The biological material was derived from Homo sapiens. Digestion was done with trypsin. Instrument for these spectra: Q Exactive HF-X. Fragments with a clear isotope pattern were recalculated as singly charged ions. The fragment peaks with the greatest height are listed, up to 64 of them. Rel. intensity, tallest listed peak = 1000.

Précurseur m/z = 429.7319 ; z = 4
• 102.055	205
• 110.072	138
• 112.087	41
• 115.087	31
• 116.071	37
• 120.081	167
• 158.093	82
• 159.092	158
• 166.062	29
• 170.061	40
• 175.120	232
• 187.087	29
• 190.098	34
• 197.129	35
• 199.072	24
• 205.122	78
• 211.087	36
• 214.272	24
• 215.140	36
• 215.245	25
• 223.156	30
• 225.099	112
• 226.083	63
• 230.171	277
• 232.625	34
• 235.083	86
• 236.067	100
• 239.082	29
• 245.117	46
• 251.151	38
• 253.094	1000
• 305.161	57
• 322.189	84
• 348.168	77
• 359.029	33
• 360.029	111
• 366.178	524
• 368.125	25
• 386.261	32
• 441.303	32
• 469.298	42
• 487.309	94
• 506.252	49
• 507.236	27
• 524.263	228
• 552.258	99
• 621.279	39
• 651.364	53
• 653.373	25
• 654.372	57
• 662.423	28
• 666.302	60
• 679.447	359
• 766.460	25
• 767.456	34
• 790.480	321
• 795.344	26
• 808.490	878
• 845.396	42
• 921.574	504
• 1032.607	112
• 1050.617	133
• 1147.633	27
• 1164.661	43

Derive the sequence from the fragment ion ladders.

The neutral mass of the precursor (m/z 429.7319, 4+) is 1714.898 Da.

y ions read from the C-terminal end; the starting point is water plus a proton (19.018):
y1 175.120: +156.102 = R
y2 322.189: +147.069 = F
y3 679.447: +357.258 = K(+229.16)
y4 808.490: +129.043 = E
y5 921.574: +113.084 = L/I
y6 1050.617: +129.043 = E
y7 1164.661: +114.044 = N
Delta (MH+ - last y): 551.24 = a stretch of undetermined residues

The b-ion series, read from the N-terminus, with a start of 1.007 (one proton):
b2 253.094: +252.087 = perhaps D + H (order unknown)
b3 366.178: +113.084 = L/I
b4 552.258: +186.080 = W
b5 666.302: +114.044 = N
b6 795.344: +129.042 = E

What the steps support is <252.087>LWNELEK(+229.16)FR; they leave the rest open. Read L as L or I.

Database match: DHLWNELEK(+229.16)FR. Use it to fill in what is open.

252.087 = DH (calculated 252.086)
The peptide's calculated mass is 1714.899 Da.

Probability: 0.98
Peak assignments: 102.06 imm E | 110.07 imm H | 112.09 imm R-NH3 | 120.08 imm F | 158.09 y1-NH3 | 159.09 imm W | 175.12 y1 | 223.16 int(HL-CO) | 225.10 a2 | 230.17 tag ion | 235.08 b2-H2O | 251.15 int(HL) | 253.09 b2 | 305.16 y2-NH3 | 322.19 y2 | 348.17 b3-H2O | 366.18 b3 | 469.30 int(EK(+229.16)-H2O) | 487.31 int(EK(+229.16)) | 524.26 a4 | 552.26 b4 | 662.42 y3-NH3 | 666.30 b5 | 679.45 y3 | 790.48 y4-H2O | 795.34 b6 | 808.49 y4 | 921.57 y5 | 1032.61 y6-H2O | 1050.62 y6 | 1147.63 y7-NH3 | 1164.66 y7